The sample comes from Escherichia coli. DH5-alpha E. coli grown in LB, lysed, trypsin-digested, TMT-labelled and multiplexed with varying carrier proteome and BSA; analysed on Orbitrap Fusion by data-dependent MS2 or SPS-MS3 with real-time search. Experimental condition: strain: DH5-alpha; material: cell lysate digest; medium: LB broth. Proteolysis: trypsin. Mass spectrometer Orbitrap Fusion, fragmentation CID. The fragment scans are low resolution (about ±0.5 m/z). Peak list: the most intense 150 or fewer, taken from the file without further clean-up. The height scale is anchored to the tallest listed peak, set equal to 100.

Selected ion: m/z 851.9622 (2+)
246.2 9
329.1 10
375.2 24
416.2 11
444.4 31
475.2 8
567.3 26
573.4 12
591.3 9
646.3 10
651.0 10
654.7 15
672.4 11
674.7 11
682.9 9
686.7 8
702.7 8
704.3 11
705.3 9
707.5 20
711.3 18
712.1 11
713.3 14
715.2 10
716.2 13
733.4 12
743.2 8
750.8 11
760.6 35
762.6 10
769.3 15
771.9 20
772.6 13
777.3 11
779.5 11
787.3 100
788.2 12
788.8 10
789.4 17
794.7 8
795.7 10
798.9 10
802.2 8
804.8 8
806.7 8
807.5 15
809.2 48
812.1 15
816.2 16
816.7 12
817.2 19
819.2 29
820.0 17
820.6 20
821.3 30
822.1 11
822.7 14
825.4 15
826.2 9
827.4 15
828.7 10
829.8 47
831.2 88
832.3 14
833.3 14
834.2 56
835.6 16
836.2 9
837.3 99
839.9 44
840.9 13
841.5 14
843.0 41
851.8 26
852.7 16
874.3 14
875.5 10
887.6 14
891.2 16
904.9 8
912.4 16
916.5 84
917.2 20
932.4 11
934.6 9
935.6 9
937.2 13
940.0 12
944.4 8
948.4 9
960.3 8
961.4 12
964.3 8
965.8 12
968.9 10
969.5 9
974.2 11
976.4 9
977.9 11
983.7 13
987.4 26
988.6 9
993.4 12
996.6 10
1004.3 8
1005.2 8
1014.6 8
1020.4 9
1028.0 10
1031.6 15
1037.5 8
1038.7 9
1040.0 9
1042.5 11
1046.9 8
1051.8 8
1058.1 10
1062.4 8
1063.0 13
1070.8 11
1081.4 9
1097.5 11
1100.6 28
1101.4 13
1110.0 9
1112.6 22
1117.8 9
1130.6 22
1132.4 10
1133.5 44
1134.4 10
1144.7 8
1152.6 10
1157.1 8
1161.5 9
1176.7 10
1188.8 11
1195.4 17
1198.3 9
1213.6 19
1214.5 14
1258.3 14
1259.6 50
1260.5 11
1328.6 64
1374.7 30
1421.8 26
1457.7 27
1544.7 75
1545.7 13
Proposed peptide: (+229.16)-VDEVDSILIDEAR
Match probability: 99%
Elemental formula: C70[13C]4H124N17[15N]O27
Error: +6.5 ppm
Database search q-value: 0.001
Species: Escherichia coli
Neutral mass: 1701.910 Da
Residues the ladder does not order: S6-I7, A12-R13
Assignments: y2 at 246.2, y3 at 375.2, y8 at 916.5, y9 at 1031.6, y10 at 1130.6, y11 at 1259.6, y12 at 1374.7, b2 at 444.4, b3 at 573.4, b4 at 672.4, b5 at 787.3, b7 at 987.4, b8 at 1100.6, b9 at 1213.6, b10 at 1328.6, b11 at 1457.7, y10-H2O at 1112.6, b5-H2O at 769.3, b7-H2O at 969.5, a2 at 416.2, precursor-H2O^2 at 843.0, b5+i at 788.2, b7+i at 988.6, b8+i at 1101.4, b9+i at 1214.5, y11+i at 1260.5